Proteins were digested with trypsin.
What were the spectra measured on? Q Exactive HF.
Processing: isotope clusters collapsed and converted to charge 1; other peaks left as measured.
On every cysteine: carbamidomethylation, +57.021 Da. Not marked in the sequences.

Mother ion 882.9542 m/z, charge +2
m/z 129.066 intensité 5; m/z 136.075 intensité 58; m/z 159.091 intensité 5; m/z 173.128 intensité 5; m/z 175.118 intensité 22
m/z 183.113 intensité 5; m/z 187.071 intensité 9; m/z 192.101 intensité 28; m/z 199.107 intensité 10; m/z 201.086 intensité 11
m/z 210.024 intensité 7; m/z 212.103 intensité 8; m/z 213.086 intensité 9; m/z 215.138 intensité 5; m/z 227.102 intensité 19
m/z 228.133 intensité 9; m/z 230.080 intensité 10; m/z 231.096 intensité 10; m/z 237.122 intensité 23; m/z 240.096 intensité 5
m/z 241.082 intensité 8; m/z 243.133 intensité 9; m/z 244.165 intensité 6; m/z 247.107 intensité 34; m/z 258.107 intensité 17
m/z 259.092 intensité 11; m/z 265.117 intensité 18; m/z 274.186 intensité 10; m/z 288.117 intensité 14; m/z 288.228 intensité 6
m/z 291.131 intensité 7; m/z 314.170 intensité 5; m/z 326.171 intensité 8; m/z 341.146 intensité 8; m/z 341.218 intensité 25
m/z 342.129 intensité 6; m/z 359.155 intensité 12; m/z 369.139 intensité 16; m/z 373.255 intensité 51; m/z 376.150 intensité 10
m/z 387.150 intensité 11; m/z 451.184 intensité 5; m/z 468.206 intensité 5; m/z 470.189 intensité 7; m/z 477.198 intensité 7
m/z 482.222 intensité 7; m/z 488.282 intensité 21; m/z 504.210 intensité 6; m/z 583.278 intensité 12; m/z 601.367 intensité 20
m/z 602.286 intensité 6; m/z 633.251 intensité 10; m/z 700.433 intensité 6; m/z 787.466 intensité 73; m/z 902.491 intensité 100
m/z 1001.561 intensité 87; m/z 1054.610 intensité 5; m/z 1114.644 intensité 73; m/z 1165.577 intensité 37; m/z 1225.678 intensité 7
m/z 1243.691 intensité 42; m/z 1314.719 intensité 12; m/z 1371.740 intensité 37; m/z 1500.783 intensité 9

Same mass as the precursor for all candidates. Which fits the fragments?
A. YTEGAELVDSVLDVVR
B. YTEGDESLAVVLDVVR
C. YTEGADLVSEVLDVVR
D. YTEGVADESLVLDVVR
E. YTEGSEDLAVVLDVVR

Result: A, YTEGAELVDSVLDVVR. Series b and y, matched ions: 16 for A, 11 for B, 12 for C, 11 for D and 11 for E.

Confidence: 0.99
Ion assignments: 175.118 y1; 274.186 y2; 373.255 y3; 488.282 y4; 601.367 y5; 700.433 y6; 787.466 y7; 902.491 y8; 1001.561 y9; 1114.644 y10; 1243.691 y11; 1314.719 y12; 1371.740 y13; 1500.783 y14; 265.117 b2; 451.184 b4; 1225.678 y11-H2O; 247.107 b2-H2O; 376.150 b3-H2O; 504.210 b5-H2O; 633.251 b6-H2O; 237.122 a2; 129.066 internal GA; 187.071 internal EG; 201.086 internal AE; 213.086 internal TE-H2O; 215.138 internal EL-CO; 231.096 internal TE; 240.096 internal EGA-H2O; 243.133 internal EL; 258.107 internal EGA; 288.117 internal TEG; 314.170 internal AEL; 359.155 internal TEGA; 387.150 internal EGAE; 136.075 immonium Y